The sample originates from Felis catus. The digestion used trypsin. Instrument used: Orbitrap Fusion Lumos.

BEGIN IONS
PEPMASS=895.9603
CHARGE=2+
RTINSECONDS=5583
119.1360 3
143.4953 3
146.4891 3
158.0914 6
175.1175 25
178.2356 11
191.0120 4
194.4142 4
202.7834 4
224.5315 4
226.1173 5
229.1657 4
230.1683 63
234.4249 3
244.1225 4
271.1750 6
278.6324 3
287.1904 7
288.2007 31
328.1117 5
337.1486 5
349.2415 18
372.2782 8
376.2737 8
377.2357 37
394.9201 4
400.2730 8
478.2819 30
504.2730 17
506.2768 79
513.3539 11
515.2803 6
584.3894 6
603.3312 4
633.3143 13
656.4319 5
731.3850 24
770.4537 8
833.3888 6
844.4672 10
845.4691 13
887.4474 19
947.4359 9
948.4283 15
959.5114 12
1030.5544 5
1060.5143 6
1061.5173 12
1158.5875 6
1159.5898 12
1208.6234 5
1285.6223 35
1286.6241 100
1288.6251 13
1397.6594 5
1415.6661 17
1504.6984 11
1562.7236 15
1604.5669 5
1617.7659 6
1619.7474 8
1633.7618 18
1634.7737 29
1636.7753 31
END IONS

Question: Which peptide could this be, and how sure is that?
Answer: [+229.1629]-FEPQINAEESEIR - almost certain, 99%

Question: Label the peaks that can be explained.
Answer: 158.0914 is y1-NH3, 175.1175 is y1, 226.1173 is internal-PQ, 230.1683 is tag ion, 271.1750 is y2-NH3, 288.2007 is y2, 349.2415 is a1, 377.2357 is b1, 478.2819 is a2, 504.2730 is y4, 506.2768 is b2, 603.3312 is b3, 633.3143 is y5, 731.3850 is b4, 833.3888 is y7, 844.4672 is b5, 947.4359 is y8, 1060.5143 is y9, 1158.5875 is b8, 1285.6223 is y11

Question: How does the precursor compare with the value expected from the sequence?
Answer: Against the calculated m/z of 895.9597, the error is +0.6 ppm.